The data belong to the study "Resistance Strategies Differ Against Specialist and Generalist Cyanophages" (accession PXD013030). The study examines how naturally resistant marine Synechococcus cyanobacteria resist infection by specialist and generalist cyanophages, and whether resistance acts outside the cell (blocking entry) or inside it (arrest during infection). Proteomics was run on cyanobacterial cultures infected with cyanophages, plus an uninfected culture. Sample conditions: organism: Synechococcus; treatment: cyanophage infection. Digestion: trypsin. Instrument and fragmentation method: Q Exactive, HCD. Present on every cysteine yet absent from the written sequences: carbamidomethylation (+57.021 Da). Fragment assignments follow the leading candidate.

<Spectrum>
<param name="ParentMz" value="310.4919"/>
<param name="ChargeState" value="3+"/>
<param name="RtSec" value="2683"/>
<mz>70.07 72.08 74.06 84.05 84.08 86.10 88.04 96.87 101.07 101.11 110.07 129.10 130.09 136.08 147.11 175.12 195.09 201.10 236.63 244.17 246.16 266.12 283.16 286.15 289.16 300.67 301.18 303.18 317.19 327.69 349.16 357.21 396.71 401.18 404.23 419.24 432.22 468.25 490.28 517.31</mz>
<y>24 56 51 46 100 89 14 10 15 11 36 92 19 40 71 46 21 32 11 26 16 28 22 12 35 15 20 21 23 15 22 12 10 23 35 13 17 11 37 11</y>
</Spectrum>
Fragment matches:
  175.12 y1
  303.18 y2
  404.23 y3
  517.31 y4
  327.69 y5^2
  286.15 y2-NH3
  349.16 b4-CH4SO
  289.16 p-CH4SO^3
  266.12 int(GAH)
  74.06 imm. T
  84.05 imm. Q-NH3
  86.10 imm. L/I
  101.07 imm. Q
  110.07 imm. H
Interpretation: M[+15.9949]GAHLTQR
Conf.: confident
Alternative assignments: none
PTMs: oxidation on M1 | Calculated monoisotopic mass: 928.4549 Da | Explained intensity: 38% | Backbone bonds with an ion: 5 of 7 | Neutral mass: 928.454 Da | Residues the ladder does not order: M1-A3